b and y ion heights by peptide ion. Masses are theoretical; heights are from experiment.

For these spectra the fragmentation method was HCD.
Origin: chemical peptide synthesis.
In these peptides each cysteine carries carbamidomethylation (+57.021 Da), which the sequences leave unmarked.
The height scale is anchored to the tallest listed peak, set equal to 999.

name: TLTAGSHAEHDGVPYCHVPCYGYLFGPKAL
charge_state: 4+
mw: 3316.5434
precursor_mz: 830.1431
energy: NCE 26
"m/z","Relative intensity","Annotation"
"1385.692","999","y12"
"1035.145","766","y28+++"
"215.139","643","b2"
"1021.487","434","y17++"
"693.350","426","y12++"
"638.799","358","b13++"
"589.265","269","b12++"
"1001.462","244","y27+++"
"977.783","194","y26+++"
"644.960","189","b18+++"
"611.937","164","b17+++"
"848.873","162","b16++"
"966.937","149","b18++"
"485.308","145","y5"
"316.187","139","b3"
"917.402","133","b17++"
"632.377","128","y6"
"742.884","95","y13++"
"1099.532","91","y19++"
"1484.761","81","y13"
"1288.639","80","y11"
"739.373","74","b8"
"1276.592","74","b13"
"560.755","70","b11++"
"1128.609","69","y10"
"428.287","68","y4"
"768.857","67","b15++"
"965.545","59","y9"
"203.139","57","y2"
"668.336","50","b7"
"387.224","45","b4"
"868.416","44","b9"
"503.241","43","b10++"
"132.102","19","y1"

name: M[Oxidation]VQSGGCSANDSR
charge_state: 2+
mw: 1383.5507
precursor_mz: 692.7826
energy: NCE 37
"m/z","Relative intensity","Annotation"
"1010.396","999","y10"
"262.151","799","y2"
"923.364","554","y9"
"1138.454","376","y11"
"247.111","289","b2"
"375.170","210","b3"
"649.290","183","y6"
"866.342","154","y8"
"175.119","111","y1"
"809.321","92","y7"
"562.258","81","y5"

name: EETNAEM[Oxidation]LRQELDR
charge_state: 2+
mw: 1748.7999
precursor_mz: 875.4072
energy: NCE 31
"m/z","Relative intensity","Annotation"
"175.119","999","y1"
"746.365","354","y12++"
"1575.696","290","b13"
"403.230","247","y3"
"810.886","172","y13++"
"660.331","158","y5"
"538.779","145","y8++"
"1347.584","81","b11"
"290.146","43","y2"
"674.263","43","b6"
"465.262","37","y7++"
"532.273","33","y4"
"259.092","30","b2"

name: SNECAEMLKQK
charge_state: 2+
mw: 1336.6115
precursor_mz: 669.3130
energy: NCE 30
"m/z","Relative intensity","Annotation"
"202.082","999","b2"
"1007.501","897","y8"
"847.471","870","y7"
"331.125","660","b3"
"568.776","604","y9++"
"776.433","562","y6"
"403.266","545","y3"
"1136.544","541","y9"
"147.113","530","y1"
"647.391","428","y5"
"275.171","397","y2"
"516.350","357","y4"
"625.797","317","y10++"
"504.254","292","y8++"
"1191.513","260","b10"
"491.155","144","b4"
"822.276","129","b7"
"691.235","126","b6"
"935.360","126","b8"
"562.193","100","b5"
"424.239","22","y7++"
"1063.455","18","b9"

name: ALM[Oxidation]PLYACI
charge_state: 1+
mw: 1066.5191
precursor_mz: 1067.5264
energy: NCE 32
"m/z","Relative intensity","Annotation"
"736.370","999","y6"
"332.164","823","b3"
"292.133","412","y2"
"542.301","408","b5"
"705.364","303","b6"
"185.128","181","b2"
"429.217","143","b4"
"776.401","139","b7"

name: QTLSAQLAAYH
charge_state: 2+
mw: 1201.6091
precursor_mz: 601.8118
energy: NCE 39
"m/z","Relative intensity","Annotation"
"156.077","999","y1"
"319.140","362","y2"
"390.177","188","y3"
"461.214","161","y4"
"230.114","105","b2"
"574.298","86","y5"
"860.426","37","y8"
"343.198","33","b3"
"773.394","29","y7"
"973.510","16","y9"
"702.357","15","y6"
"430.230","5","b4"
"629.325","3","b6"
"1074.558","2","y10"
"351.682","2","y6++"

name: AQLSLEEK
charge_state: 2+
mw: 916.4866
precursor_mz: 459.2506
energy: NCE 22
"m/z","Relative intensity","Annotation"
"718.398","999","y6"
"200.103","637","b2"
"605.314","342","y5"
"313.187","91","b3"
"423.732","63","y7++"
"276.155","50","y2"
"518.282","40","y4"
"405.198","27","y3"
"147.113","15","y1"
"400.219","14","b4"
"359.703","9","y6++"
"846.457","8","y7"
"771.388","7","b7"
"642.346","6","b6"
"303.161","5","y5++"
"513.303","4","b5"

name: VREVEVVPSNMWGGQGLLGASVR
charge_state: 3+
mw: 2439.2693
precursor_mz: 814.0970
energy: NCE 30
"m/z","Relative intensity","Annotation"
"811.467","999","b7"
"1014.569","709","y11"
"489.278","396","y5"
"772.468","376","y8"
"1200.648","290","y12"
"602.362","287","y6"
"1240.635","277","b11"
"712.399","265","b6"
"815.412","242","y16++"
"1109.595","207","b10"
"957.548","199","y10"
"361.219","124","y3"
"620.821","118","b11++"
"613.330","102","b5"
"900.526","87","y9"
"175.119","77","y1"
"713.861","69","b12++"
"600.828","69","y12++"
"715.446","65","y7"
"432.257","62","y4"
"742.372","60","b13++"
"863.422","56","b16++"
"555.301","40","b10++"
"995.552","39","b9"
"1426.715","39","b12"
"1331.689","39","y13"
"1629.817","27","y16"
"274.187","24","y2"
"666.348","21","y13++"
"484.288","19","b4"
"1540.758","18","b14"
"1445.732","18","y14"

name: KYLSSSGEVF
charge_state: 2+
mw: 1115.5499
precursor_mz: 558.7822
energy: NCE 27
"m/z","Relative intensity","Annotation"
"852.410","999","b8"
"166.086","826","y1"
"951.478","736","b9"
"265.155","175","y2"
"723.367","86","b7"
"405.250","66","b3"
"666.346","43","b6"
"426.709","39","b8++"
"492.282","33","b4"
"579.314","33","b5"
"292.166","15","b2"
"825.399","14","y8"
"712.315","13","y7"
"625.283","13","y6"
"538.251","5","y5"
"451.219","4","y4"

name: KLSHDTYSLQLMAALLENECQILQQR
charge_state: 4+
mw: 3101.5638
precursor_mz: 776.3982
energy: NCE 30
"m/z","Relative intensity","Annotation"
"544.320","999","y4"
"431.236","684","y3"
"780.398","679","b14++"
"657.404","531","y5"
"587.299","526","b10++"
"643.841","504","b11++"
"744.879","459","b13++"
"945.493","421","y7"
"785.463","386","y6"
"303.178","384","y2"
"836.940","297","b15++"
"709.361","279","b12++"
"175.119","178","y1"
"1188.579","157","y9"
"1045.531","134","b9"
"1074.536","127","y8"
"523.269","121","b9++"
"893.482","120","b16++"
"1173.590","119","b10"
"1317.622","107","y10"
"932.447","96","b8"
"958.003","95","b17++"
"473.243","88","b12+++"
"473.250","88","y7++"
"772.398","74","y12++"
"845.415","71","b7"
"466.727","66","b8++"
"1286.674","60","b11"
"581.304","55","b5"
"1223.591","45","b21++"
"1079.546","45","b19++"
"1430.706","42","y11"
"715.856","35","y11++"
"496.922","35","b13+++"
"1015.025","34","b18++"
"1159.561","34","b20++"
"682.352","33","b6"
"272.664","32","y4++"
"594.793","32","y9++"
"466.277","31","b4"
"1417.714","27","b12"
"1488.752","18","b13"
"773.377","14","b20+++"
"520.601","13","b14+++"

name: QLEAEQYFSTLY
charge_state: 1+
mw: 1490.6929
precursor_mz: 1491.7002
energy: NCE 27
"m/z","Relative intensity","Annotation"
"862.394","999","b7"
"1009.463","886","b8"
"699.331","739","b6"
"571.272","722","b5"
"1096.495","708","b9"
"1197.542","242","b10"
"371.193","202","b3"
"1050.478","163","y8"
"1310.626","145","b11"
"242.150","135","b2"
"182.081","103","y1"

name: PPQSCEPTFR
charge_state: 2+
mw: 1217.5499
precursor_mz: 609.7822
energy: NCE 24
"m/z","Relative intensity","Annotation"
"561.256","999","y9++"
"520.288","210","y4"
"896.393","150","y7"
"699.277","129","b6"
"1121.504","92","y9"
"1024.452","80","y8"
"512.729","80","y8++"
"897.377","69","b8"
"323.171","55","b3"
"175.119","44","y1"
"809.361","42","y6"
"649.330","42","y5"
"195.113","31","b2"
"1044.446","27","b9"
"410.203","10","b4"

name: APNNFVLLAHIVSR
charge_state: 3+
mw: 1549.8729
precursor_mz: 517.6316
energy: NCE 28
"m/z","Relative intensity","Annotation"
"691.899","999","y12++"
"504.322","788","y9++"
"306.185","620","y5++"
"474.303","606","y4"
"454.787","523","y8++"
"634.877","519","y11++"
"577.856","506","y10++"
"361.219","454","y3"
"611.362","431","y5"
"682.399","364","y6"
"169.097","363","b2"
"341.703","315","y6++"
"398.245","284","y7++"
"539.296","254","b10++"
"908.568","217","y8"
"795.484","207","y7"
"740.425","188","y13++"
"397.183","124","b4"
"756.404","112","b7"
"1007.636","111","y9"
"544.251","106","b5"
"262.151","103","y2"
"175.119","97","y1"
"283.140","79","b3"
"643.320","71","b6"
"869.488","66","b8"
"595.838","50","b11++"
"940.525","49","b9"
"1154.704","34","y10"